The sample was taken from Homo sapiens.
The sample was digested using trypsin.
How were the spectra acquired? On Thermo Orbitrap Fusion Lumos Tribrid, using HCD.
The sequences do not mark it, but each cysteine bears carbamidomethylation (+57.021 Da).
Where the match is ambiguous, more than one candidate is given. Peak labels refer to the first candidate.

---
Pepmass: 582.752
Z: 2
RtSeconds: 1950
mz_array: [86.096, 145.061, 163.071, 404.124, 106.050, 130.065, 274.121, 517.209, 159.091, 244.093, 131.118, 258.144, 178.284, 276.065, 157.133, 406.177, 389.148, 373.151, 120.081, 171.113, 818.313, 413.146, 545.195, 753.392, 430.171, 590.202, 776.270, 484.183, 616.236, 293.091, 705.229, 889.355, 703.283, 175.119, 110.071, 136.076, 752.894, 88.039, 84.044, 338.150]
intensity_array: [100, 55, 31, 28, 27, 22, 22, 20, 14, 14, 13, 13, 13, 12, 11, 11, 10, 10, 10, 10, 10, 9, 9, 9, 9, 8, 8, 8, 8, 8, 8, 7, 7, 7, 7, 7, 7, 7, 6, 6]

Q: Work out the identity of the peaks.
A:
- Imm-L/I, 86.096
- y2-H2O, 145.061
- y2, 163.071
- int(CDQ), 404.124
- y1, 106.050
- b2, 274.121
- b4, 517.209
- Imm-W, 159.091
- int(DQ), 244.093
- y3-H2O, 258.144
- int(CD), 276.065
- b3, 389.148
- int(WDA), 373.151
- int(LG), 171.113
- b6, 818.313
- int(DQWD), 545.195
- int(DQW), 430.171
- int(CDQW), 590.202
- b7, 889.355
- b5, 703.283
- y1-H2O, 88.039
- Imm-Q-NH3, 84.044

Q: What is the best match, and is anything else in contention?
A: ICDQWDALGS
Confidence: firm, 99%
Runners-up: -

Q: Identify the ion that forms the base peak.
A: The ion at m/z 86.096 is Imm-L/I, corresponding to the immonium ion of leucine or isoleucine.